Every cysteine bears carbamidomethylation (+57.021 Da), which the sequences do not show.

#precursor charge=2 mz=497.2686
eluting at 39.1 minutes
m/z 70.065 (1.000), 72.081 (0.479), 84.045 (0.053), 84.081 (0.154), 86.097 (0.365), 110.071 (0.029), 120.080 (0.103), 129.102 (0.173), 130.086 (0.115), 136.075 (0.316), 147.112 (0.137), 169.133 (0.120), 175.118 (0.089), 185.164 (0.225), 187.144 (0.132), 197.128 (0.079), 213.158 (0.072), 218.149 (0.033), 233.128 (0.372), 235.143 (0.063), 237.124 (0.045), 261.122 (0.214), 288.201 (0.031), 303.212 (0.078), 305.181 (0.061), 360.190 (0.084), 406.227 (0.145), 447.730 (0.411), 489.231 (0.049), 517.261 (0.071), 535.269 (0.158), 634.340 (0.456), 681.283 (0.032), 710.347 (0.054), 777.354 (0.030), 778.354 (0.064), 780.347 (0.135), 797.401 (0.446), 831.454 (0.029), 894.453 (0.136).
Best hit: VPYVETSAK
Certainty: 99%
Modifications: none; Molecular formula: C45H72N10O15; Explained intensity: 77%; Bonds covered: 8 of 8; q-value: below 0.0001; Protein match: RALA (MEDL_5912, A0A8S3Q2M6); Neutral mass: 992.523 Da
Ion assignments: 70.065 [imm. P]; 72.081 [imm. V]; 84.045 [imm. E-18]; 84.081 [imm. K-17]; 129.102 [y_1-18]; 130.086 [y_1-17]; 136.075 [imm. Y]; 147.112 [y_1]; 169.133 [a_2]; 197.128 [b_2]; 218.149 [y_2]; 233.128 [internal-PY-28]; 261.122 [internal-PY]; 305.181 [y_3]; 360.190 [b_3]; 406.227 [y_4]; 447.730 [y_8^2+]; 489.231 [internal-PYVE]; 517.261 [y_5-18]; 535.269 [y_5]; 634.340 [y_6]; 797.401 [y_7]; 894.453 [y_8]

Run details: Taxonomy: Mytilus edulis. Conditions of this sample: material: digestive gland mitochondria; extract: phosphoprotein enrichment; treatment: normoxic control. The digesting enzyme was trypsin. The instrument used was Q Exactive.